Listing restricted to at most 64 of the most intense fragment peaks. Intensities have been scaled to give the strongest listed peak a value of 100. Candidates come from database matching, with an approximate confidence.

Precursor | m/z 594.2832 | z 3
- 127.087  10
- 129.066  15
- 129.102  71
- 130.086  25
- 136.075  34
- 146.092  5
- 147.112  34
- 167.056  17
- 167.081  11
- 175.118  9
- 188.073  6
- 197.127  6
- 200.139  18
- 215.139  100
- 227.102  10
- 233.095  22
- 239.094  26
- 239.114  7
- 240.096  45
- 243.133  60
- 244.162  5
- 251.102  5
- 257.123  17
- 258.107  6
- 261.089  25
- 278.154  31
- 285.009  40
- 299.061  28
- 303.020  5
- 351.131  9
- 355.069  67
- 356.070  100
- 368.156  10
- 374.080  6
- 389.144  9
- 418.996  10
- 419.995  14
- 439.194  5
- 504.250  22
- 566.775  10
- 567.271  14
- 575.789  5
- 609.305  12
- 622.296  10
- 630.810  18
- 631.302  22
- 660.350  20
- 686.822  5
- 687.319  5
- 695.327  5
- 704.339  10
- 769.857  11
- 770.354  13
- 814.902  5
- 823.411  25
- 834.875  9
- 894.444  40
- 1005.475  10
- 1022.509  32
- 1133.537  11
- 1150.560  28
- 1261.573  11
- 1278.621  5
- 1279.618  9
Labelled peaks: y1 147.112, y2 278.154, y4 504.250, y5 660.350, y6 823.411, y7 894.444, y8 1022.509, y9 1150.560, y9^2+ 575.789, y10 1278.621, y11^2+ 704.339, y12^2+ 769.857, b2 243.133, y1-H2O 129.102, y1-NH3 130.086, y8-NH3 1005.475, y9-NH3 1133.537, y9-H2O^2+ 566.775, y9-NH3^2+ 567.271, y10-H2O^2+ 630.810, y10-NH3^2+ 631.302, y11-H2O^2+ 695.327, a2 215.139, PE internal 227.102, EM-CO internal 233.095, EQ-H2O internal 240.096, QQ internal 257.123, EQ internal 258.107, EM internal 261.089, imm. Y 136.075, y12^2+ iso1 770.354
Suggested sequence: LEMEQQQAYRPEMK (very strong, 99%)
PTMs: none | Theoretical neutral mass: 1779.8284 Da | Share of listed intensity explained: 61% | Bond coverage: 11 of 13 | Source protein: Heterogeneous nuclear ribonucleoprotein U-like protein 1 (HNRNPUL1, Q9BUJ2) | Stretches of unproven order: L1-E2, P11-E12

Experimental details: The sample analysed here came from Homo sapiens. Conditions of this sample: clinical group: rheumatoid arthritis; material: CD4+ T cells; method: LC-MS/MS Q Exactive. Fragmentation type: HCD.